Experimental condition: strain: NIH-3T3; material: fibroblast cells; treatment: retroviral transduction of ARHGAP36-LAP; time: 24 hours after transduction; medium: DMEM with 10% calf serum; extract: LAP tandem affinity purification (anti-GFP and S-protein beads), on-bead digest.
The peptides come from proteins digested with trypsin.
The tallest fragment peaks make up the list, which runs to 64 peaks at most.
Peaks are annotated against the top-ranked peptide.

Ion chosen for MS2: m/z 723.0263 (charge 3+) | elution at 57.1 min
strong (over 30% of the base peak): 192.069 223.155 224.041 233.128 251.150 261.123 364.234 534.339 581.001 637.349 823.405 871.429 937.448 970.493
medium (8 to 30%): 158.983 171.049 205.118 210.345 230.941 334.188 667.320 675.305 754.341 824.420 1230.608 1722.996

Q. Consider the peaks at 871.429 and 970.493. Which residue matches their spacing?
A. The gap comes to 99.064. The residue that fits is valine (V), residue mass 99.068.

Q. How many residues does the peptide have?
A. Its length is 20 residues.

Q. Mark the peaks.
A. 205.12 y2 | 223.16 a2 | 233.13 int. PY-28 | 251.15 b2 | 261.12 int. PY | 334.19 int. PVH | 364.23 b3 | 534.34 b5 | 637.35 b6 | 667.32 int. PVHFDA | 675.31 y6 | 823.41 b8 | 871.43 y8 | 937.45 b9 | 970.49 y9 | 1230.61 y11

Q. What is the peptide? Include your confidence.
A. HIIVACEGNPYVPVHFDASV
Estimated confidence: 99%

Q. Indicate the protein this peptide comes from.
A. Ribonuclease pancreatic (RNASE1, P61823, Bos taurus), residues 131 to 150.

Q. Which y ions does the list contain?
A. y2, y6, y8, y9 and y11.

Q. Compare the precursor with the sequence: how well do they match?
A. The m/z calculates to 723.0262, so the error is +0.1 ppm.